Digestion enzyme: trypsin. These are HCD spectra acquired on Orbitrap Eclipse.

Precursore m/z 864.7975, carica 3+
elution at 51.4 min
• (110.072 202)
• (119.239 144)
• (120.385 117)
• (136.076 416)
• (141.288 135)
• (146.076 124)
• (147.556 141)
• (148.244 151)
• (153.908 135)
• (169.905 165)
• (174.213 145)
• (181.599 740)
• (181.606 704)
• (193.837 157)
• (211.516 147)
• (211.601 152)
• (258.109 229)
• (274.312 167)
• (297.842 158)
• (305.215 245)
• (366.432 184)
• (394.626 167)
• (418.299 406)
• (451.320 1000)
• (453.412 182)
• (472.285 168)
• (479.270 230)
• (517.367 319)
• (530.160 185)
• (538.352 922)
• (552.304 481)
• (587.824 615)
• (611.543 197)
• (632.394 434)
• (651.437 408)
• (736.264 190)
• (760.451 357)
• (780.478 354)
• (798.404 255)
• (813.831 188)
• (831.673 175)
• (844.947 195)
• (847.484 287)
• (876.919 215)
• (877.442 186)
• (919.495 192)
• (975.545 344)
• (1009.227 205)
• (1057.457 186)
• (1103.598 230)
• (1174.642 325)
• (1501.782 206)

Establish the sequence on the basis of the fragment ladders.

Precursor m/z = 864.7975, charge = 3+, neutral mass = 2591.371 Da.

y-ion series, C-terminus onward, starting at 19.018 (water plus a proton):
y1 451.320: +432.302 = K(+304.21)
y2 538.352: +87.032 = S
y3 651.437: +113.085 = L/I
y4 780.478: +129.041 = E
From the last y ion to the whole peptide (MH+): 1811.90 = a gap of unknown composition

The b-ion series, read from the N-terminus, with a start of 1.007 (one proton):
b1 418.299: +417.292 = L/I with the terminal +304.21
b2 517.367: +99.068 = V
b3 632.394: +115.027 = D
b4 760.451: +128.057 = Q
b5 847.484: +87.033 = S
b6 975.545: +128.061 = Q
b7 1103.598: +128.053 = Q
b8 1174.642: +71.044 = A

Given the precursor mass, the b ion at 1174.642 and the y ion at 780.478 break bonds that are 638.27 apart: a gap of unknown composition

These steps get as far as (+304.21)-LVDQSQQA[638.27]ELSK(+304.21), leaving the gaps open. Each L may be isoleucine.

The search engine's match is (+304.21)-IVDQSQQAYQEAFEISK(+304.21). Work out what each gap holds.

638.27 = YQEAF (calculated 638.270)
Whole peptide: calculated 2591.373 Da, measured 2591.371.

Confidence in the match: 99%
Interpreted peaks:
- 451.320: y1
- 538.352: y2
- 651.437: y3
- 780.478: y4
- 418.299: b1
- 517.367: b2
- 632.394: b3
- 760.451: b4
- 847.484: b5
- 975.545: b6
- 1103.598: b7
- 1174.642: b8
- 136.076: immonium Y
- 305.215: cleaved tag